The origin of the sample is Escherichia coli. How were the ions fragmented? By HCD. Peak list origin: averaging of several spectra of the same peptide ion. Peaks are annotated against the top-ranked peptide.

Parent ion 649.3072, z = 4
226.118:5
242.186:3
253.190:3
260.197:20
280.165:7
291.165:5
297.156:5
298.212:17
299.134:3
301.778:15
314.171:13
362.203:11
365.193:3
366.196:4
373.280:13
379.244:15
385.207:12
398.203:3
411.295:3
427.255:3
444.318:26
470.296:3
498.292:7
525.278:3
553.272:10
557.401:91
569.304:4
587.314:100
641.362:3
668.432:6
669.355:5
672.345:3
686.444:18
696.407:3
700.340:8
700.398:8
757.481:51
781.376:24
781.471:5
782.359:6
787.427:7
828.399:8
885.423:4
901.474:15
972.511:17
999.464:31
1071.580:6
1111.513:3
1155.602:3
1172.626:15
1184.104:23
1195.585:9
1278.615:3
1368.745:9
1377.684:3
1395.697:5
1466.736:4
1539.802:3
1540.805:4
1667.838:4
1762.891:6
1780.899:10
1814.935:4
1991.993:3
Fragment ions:
| m/z | ion |
|---|---|
| 291.165 | y3 +GSK |
| 362.203 | y4 +A |
| 587.314 | y6 +PQ |
| 700.398 | y7 +I |
| 787.427 | y8 +S |
| 901.474 | y9 +N |
| 972.511 | y10 +A |
| 1071.580 | y11 +V |
| 1172.626 | y12 +T |
| 1368.745 | y14 +PV |
| 1539.802 | y16 +GN |
| 1814.935 | y18 +FQ |
| 569.304 | y6-H2O |
| 1155.602 | y12-NH3 |
| 299.134 | b3-CH4SO |
| 297.156 | int. PQA |
| 1540.805 | y16+i |
Proposed peptide: M[Oxidation]SQTVH[Phospho]FQGNPVTVANSIPQAGSK [high, 99%]
Elemental formula: C107H173N32O39PS
Cleavages seen: 12 of 23
From protein: Thiol peroxidase (tpx, P0A862)
Position in protein: 1-24
Species: Escherichia coli
Order not fixed by the main ion series: M1-H6, F7-Q8, G9-N10, P11-V12, P19-Q20, G22-K24